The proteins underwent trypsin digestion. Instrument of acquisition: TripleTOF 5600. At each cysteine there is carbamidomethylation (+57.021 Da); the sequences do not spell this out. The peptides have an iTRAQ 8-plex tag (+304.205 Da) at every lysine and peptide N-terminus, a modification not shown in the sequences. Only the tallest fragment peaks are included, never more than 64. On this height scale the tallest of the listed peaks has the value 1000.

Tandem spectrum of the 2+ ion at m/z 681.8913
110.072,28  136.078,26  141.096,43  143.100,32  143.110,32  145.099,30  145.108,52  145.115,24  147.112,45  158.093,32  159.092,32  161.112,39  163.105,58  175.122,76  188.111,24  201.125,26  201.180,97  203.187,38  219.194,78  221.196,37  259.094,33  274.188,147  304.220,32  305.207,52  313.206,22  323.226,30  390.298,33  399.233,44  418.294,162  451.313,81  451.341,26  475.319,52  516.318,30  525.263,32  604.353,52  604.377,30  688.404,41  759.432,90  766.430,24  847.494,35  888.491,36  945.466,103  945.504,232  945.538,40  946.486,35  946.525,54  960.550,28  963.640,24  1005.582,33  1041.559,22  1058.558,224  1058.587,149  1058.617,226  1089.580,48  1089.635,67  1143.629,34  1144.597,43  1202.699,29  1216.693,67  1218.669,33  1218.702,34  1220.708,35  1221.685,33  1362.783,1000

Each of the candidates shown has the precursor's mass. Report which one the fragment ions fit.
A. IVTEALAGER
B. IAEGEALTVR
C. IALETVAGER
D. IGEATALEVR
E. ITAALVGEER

D, sequence IGEATALEVR. Matched b and y ions: 3 for A, 5 for B, 3 for C, 12 for D and 3 for E.

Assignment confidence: almost certain
Fragment assignments: [(175.122, "y1"), (274.188, "y2"), (516.318, "y4"), (688.404, "y6"), (759.432, "y7"), (888.491, "y8"), (945.504, "y9"), (418.294, "b1"), (475.319, "b2"), (604.353, "b3"), (847.494, "b6"), (960.550, "b7"), (158.093, "y1-17"), (390.298, "a1")]